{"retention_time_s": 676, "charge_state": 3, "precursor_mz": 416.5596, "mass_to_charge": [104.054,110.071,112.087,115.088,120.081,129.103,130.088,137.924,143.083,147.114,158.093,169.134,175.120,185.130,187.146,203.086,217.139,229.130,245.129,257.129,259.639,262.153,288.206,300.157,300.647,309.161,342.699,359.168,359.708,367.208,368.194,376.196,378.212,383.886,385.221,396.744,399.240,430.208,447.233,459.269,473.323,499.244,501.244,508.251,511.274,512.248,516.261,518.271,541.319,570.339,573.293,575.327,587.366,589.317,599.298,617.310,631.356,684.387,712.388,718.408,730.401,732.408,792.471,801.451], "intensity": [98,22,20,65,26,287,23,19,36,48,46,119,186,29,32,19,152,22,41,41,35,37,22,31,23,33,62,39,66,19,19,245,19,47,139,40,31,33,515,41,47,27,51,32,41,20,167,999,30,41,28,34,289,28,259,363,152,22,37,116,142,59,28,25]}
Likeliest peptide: KGQAMTIAANSR [99%]
Mods: none; Monoisotopic mass: 1246.6452 Da; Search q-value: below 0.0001; Order taken from the database: K1-A4
Ions assigned:
- 518.271: y5
- 447.233: y4
- 617.310: b6
- 599.298: b6-H2O
- 376.196: y3
- 175.120: y1
- 516.261: b5
- 631.356: y6
- 730.401: b7
- 385.221: b4
- 104.054: imm(M)
- 115.088: AA-CO internal
- 732.408: y7
- 501.244: y5-NH3
- 158.093: y1-NH3
- 359.168: y3-NH3
- 262.153: y2
- 712.388: b7-H2O
- 143.083: AA internal
- 259.639: y5 2+
- 430.208: y4-NH3
- 309.161: b6 2+
- 300.157: b6-H2O 2+
- 185.130: IA internal
- 589.317: a6
- 300.647: b6-NH3 2+
- 112.087: imm(R-NH3)
- 203.086: AM internal
- 368.194: b4-NH3
- 367.208: b4-H2O

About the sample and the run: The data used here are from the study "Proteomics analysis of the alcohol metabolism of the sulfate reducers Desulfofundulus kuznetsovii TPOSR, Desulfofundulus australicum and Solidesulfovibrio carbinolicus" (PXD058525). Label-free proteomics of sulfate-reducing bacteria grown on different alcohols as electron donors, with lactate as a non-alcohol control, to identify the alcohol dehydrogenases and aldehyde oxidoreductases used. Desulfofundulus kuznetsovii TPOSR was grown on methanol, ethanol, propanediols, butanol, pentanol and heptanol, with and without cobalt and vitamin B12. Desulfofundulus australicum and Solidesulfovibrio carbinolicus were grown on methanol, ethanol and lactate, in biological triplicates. Experimental condition: material: cells; genotype: wild type; treatment: electron donor: methanol; dose: 20 mM; medium: sulfate basal medium with cobalt and vitamin B12; time: mid-exponential phase. The peptides come from proteins digested with trypsin. MS instrument: Orbitrap Exploris 480 | fragmentation: HCD.